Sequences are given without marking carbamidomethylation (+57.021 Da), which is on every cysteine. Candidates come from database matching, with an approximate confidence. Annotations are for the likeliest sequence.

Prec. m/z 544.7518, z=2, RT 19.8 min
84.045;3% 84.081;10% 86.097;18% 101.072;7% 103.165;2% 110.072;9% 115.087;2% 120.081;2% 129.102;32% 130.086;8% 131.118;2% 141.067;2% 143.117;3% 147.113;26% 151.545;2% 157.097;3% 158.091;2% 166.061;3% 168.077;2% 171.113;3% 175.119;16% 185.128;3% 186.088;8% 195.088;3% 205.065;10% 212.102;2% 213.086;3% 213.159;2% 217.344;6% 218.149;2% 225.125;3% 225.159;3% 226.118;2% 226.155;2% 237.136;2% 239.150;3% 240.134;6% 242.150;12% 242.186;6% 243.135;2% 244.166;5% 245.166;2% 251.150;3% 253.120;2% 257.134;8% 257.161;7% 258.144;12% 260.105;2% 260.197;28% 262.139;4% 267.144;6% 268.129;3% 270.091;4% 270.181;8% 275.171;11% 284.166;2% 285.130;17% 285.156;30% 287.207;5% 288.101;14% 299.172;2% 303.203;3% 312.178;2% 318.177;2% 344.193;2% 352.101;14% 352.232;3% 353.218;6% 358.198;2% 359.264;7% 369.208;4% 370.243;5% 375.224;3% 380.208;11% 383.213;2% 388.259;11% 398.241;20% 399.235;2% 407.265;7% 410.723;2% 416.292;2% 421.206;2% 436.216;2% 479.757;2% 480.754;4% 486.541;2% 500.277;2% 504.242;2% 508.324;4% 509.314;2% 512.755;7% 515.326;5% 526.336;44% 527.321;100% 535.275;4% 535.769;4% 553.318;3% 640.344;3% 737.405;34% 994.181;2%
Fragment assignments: 175.12 (y1), 312.18 (y2), 383.21 (y3), 553.32 (y5), 640.34 (y6), 737.41 (y7), 369.21 (y7++), 205.07 (b2), 352.10 (b3), 158.09 (y1-NH3), 141.07 (b2-CH4SO), 288.10 (b3-CH4SO), 512.76 (precursor-CH4SO++), 86.10 (immonium L/I), 110.07 (immonium H)
Potential peptides:
1) M[+15.9949]GM[+15.9949]PSGLAHR (0.99)
Modified residues: oxidation on M1 and oxidation on M3
Matched intensity: 19%
Bond coverage: 7 of 9
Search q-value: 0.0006
Organism: Mus musculus
Neutral mass: 1087.489 Da
Order not fixed by the main ion series: M1-G2, G6-L7

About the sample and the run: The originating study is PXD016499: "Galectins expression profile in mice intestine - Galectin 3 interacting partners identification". The biological material was derived from Mus musculus. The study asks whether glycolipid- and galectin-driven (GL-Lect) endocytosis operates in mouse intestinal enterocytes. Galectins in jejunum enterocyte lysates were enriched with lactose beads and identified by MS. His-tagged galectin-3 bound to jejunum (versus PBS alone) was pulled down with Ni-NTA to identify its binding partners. Recorded for this sample: strain: C57BL/6; material: jejunum enterocytes. Cleavage enzyme: trypsin. Fragmentation was carried out by HCD.